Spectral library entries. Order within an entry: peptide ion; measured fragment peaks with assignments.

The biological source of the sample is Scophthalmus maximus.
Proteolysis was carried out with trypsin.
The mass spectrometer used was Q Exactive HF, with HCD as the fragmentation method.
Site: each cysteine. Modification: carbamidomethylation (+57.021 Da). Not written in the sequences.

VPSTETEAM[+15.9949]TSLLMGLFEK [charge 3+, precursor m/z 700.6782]
110.072	8	?
120.081	88	imm(F)
129.102	26	y1-H2O
130.086	11	y1-NH3
136.076	27	?
147.113	32	y1
169.134	16	a2
173.129	11	internal-SL-CO
175.119	12	?
177.102	12	?
197.128	14	b2
199.181	74	internal-LL-CO
201.124	9	internal-SL
215.139	14	?
219.150	8	?
227.176	41	internal-LL
243.134	23	?
244.167	9	?
276.157	13	y2
289.187	10	?
302.154	9	internal-LMG
408.194	16	?
423.225	24	y3
481.708	30	?
517.212	9	?
523.234	14	?
532.231	11	?
544.734	10	?
557.737	41	?
566.745	35	?
579.303	12	?
593.328	77	y5
614.425	10	?
623.289	12	?
715.475	21	?
716.322	10	?
717.339	10	?
724.369	100	y6
742.018	8	?
744.341	24	b7
797.388	14	?
815.378	58	b8
817.394	8	?
828.554	12	?
830.427	14	?
837.453	97	y7
896.477	9	?
897.496	11	?
950.537	48	y8
962.417	24	b9
986.504	10	?
987.542	8	?
988.581	12	?
1037.568	25	y9
1044.524	15	?
1045.500	12	?
1103.620	24	?
1132.491	26	b11-H2O
1138.617	22	y10
1157.609	10	?
1173.654	10	?
1174.648	55	?
1176.633	8	?
1245.575	11	b12-H2O
Reliability: 0.99

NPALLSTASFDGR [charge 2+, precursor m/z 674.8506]
110.071	17	?
120.081	58	imm(F)
129.102	31	?
133.043	16	?
136.076	20	?
141.102	11	?
143.118	36	?
147.113	18	?
159.092	14	?
166.086	10	?
169.097	15	?
171.113	51	?
175.120	19	y1
183.112	17	?
200.139	58	?
201.124	32	?
204.135	20	?
212.104	24	b2
221.128	68	?
228.135	20	?
229.117	16	?
246.182	15	?
249.124	34	?
283.141	23	b3
290.082	17	?
319.161	13	?
320.160	12	?
371.137	13	?
446.259	14	?
516.278	100	?
531.305	16	?
545.327	12	?
615.349	23	?
623.312	10	?
660.349	16	?
666.334	13	p-NH3^2
717.352	14	?
731.385	50	?
745.442	11	?
753.356	13	y7
761.386	16	?
762.408	32	?
820.393	13	?
830.455	28	?
831.441	12	?
840.385	38	y8
849.439	31	?
860.466	14	?
940.505	16	?
941.495	30	?
950.494	28	?
951.485	10	?
953.471	34	y9
959.497	24	?
1007.506	13	?
1028.529	16	?
1058.532	27	?
1064.539	12	?
1065.525	45	?
1098.525	15	?
1099.556	30	?
1119.524	20	?
1122.534	41	?
1178.609	19	?
Reliability: 0.90

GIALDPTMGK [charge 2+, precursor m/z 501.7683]
110.071	3	?
120.081	9	?
129.102	6	y1-H2O
130.086	3	y1-NH3
136.076	7	?
143.118	100	a2
147.113	6	y1
157.134	16	internal-IA-CO
158.092	2	?
171.113	46	b2
173.128	5	?
175.119	5	?
185.129	8	internal-IA
185.165	3	?
197.128	4	?
199.108	2	internal-PT
199.181	2	?
201.123	5	internal-LD-CO
204.135	6	y2
207.113	2	?
213.161	2	?
215.139	3	?
225.122	2	?
229.118	4	internal-LD
233.164	2	?
242.150	23	b3
249.161	3	?
267.141	2	y5^2
289.186	2	?
300.155	4	internal-ALD
303.177	2	?
314.134	2	internal-DPT
327.239	3	?
335.175	7	y3
436.223	3	y4
444.767	3	?
470.259	2	b5
488.248	3	?
492.764	4	p-H2O^2
515.264	3	y5-H2O
533.275	58	y5
545.300	3	?
600.229	2	?
629.301	2	?
630.298	3	y6-H2O
648.302	34	y6
653.316	2	?
654.329	3	?
674.346	5	?
686.321	3	?
690.400	3	?
725.378	3	?
726.367	2	?
759.428	4	?
761.387	23	y7
773.416	7	?
775.401	2	?
789.394	4	?
790.410	2	?
801.427	2	?
803.430	2	?
832.424	59	y8
888.472	3	?
890.461	2	?
Reliability: 0.99

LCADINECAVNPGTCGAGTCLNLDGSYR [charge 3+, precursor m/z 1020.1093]
131.118	5	?
133.043	7	imm(C(cam))
136.076	4	imm(Y)
175.118	10	y1
212.103	5	internal-NP
232.075	4	internal-CA
246.128	5	a2
254.150	4	?
256.130	5	internal-PGT
274.123	14	b2
338.183	8	y2
345.159	5	b3
347.104	7	internal-CAD
370.173	5	internal-NPGT
425.215	4	y3
460.187	18	b4
475.162	4	internal-NECA
482.237	37	y4
544.221	6	internal-PGTCGA
545.274	5	a5
573.274	8	b5
574.228	9	?
597.263	26	y5
658.269	6	?
670.283	5	b6-NH3
687.316	10	b6
688.287	6	?
703.282	6	?
710.345	15	y6
772.329	7	y14^2
772.845	4	?
799.330	6	b7-NH3
816.353	13	b7
824.390	30	y7
825.882	4	?
890.895	27	y17-H2O^2
899.897	100	y17^2
937.472	18	y8
939.412	5	?
947.912	6	y18-H2O^2
948.407	12	y18-NH3^2
956.916	17	y18^2
976.384	8	b8
1030.410	6	b9-NH3
1033.425	7	?
1047.431	11	b9
1097.510	27	y9
1129.463	6	b10-NH3
1130.480	4	?
1146.495	14	b10
1198.560	13	y10
1200.546	4	?
1202.543	5	?
1237.562	5	y11-H2O
1243.516	7	y23^2
1255.574	45	y11
1260.540	19	b11
1317.556	6	?
1326.616	9	y12
1383.633	22	y13
1543.668	15	y14
1544.652	9	?
1780.781	6	y17-H2O
1798.788	8	y17
Reliability: 0.99

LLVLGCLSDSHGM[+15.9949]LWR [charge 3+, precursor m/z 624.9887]
110.071	46	imm(H)
114.076	9	?
120.081	46	?
129.102	13	?
130.066	11	?
136.075	82	?
147.113	16	?
159.093	26	imm(W)
167.863	10	?
173.129	16	?
175.119	30	y1
179.316	9	?
185.165	30	?
186.125	9	?
199.072	10	?
199.180	87	a2
201.124	13	?
207.113	12	?
213.160	18	?
216.098	42	?
219.264	10	?
225.974	23	?
227.176	100	b2
286.142	13	?
303.832	10	?
326.245	41	b3
331.144	23	internal-LGC
451.720	9	y7^2
517.247	12	?
552.745	11	y9^2
590.328	38	?
593.287	12	?
609.791	13	?
612.374	11	?
614.341	16	y5-CH4SO
648.308	13	?
653.358	13	?
669.036	12	?
678.336	19	y5
685.812	20	y12-CH4SO^2
686.322	18	?
689.812	22	?
717.816	80	y12^2
719.355	24	?
742.364	38	y13-CH4SO^2
773.377	16	?
774.356	64	y13^2
791.905	20	?
792.395	22	?
815.383	14	?
820.943	13	?
823.893	30	y14^2
824.398	36	y14^2 13C
882.438	19	?
884.429	11	y7-H2O
953.456	22	y8-CH4SO
1017.482	13	?
1040.482	16	?
1104.488	18	y9
1105.502	20	?
1139.566	14	?
Reliability: 0.99